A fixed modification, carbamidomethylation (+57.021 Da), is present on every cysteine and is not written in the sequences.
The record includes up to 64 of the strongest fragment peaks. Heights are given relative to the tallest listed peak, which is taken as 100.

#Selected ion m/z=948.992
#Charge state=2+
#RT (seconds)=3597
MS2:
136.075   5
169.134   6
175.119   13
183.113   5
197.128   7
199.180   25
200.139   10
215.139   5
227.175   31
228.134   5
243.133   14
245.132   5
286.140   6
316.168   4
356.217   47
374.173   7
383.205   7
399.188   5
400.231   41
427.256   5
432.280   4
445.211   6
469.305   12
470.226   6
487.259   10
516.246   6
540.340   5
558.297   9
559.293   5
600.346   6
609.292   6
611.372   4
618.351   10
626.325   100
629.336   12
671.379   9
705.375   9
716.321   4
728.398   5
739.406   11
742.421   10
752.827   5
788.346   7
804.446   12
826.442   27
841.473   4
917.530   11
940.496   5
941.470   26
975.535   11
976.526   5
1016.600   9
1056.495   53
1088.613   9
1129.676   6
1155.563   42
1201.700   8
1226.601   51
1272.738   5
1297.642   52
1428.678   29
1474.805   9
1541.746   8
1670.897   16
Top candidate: LLELMAAVDDSIPEPQR
Posterior probability: 0.99
Lower-ranked matches: none close
PTMs: none | Calculated monoisotopic mass: 1895.9663 Da | Share of listed intensity explained: 71% | Bonds covered: 13 of 16 | Protein match: Elongation factor Tu (tuf, Q0RRS3) | Position in protein: 191-207 | Taxon: Frankia alni | Neutral mass: 1895.969 Da
Explained peaks: 175.12 [y1], 400.23 [y3], 626.33 [y5], 739.41 [y6], 826.44 [y7], 941.47 [y8], 1056.50 [y9], 1155.56 [y10], 1226.60 [y11], 1297.64 [y12], 1428.68 [y13], 227.18 [b2], 356.22 [b3], 469.31 [b4], 600.35 [b5], 671.38 [b6], 742.42 [b7], 383.21 [y3-NH3], 199.18 [a2], 215.14 [int. LE-CO], 243.13 [int. LE], 245.13 [int. LM], 286.14 [int. AVD], 316.17 [int. LMA], 374.17 [int. ELM], 445.21 [int. ELMA], 487.26 [int. LELM]

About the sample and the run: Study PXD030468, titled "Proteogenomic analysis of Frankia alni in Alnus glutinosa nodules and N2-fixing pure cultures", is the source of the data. Sample species: Frankia alni. Sample details: strain: ACN14a. Cleaved with trypsin. Note that the instrument was Q Exactive HF.